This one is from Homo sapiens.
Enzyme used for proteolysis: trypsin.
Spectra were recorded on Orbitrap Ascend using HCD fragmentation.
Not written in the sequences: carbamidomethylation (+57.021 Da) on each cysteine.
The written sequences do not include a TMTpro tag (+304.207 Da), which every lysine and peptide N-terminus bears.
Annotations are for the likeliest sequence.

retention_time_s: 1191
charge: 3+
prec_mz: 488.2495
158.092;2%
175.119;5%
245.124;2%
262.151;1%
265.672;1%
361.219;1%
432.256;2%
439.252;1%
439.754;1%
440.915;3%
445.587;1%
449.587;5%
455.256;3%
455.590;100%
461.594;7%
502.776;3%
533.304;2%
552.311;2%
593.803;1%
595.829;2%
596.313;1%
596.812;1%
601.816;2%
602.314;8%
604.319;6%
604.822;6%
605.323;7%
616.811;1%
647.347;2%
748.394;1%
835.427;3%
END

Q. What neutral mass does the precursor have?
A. The neutral mass is 1461.727 Da, from (m/z − 1.00728) × 3.

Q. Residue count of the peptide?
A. 10 amino acid residues.

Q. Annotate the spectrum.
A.
- 175.119: y1
- 262.151: y2
- 361.219: y3
- 432.256: y4
- 533.304: y5
- 647.347: y6
- 748.394: y7
- 835.427: y8
- 158.092: y1-17
- 245.124: y2-17
- 265.672: b2-98^2
- 502.776: b7-98^2
- 552.311: b8-98^2
- 595.829: b9-98^2
- 455.590: parent-98^3

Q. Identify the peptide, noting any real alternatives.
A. S[Phospho]RSTNTAVSR (confident)

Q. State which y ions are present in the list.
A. y1, y2, y3, y4, y5, y6, y7 and y8.

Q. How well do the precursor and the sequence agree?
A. m/z calculated: 488.2493. Resulting error: +0.3 ppm.

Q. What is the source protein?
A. Arginine and glutamate-rich protein 1 (ARGLU1, Q9NWB6), residues 58 to 67.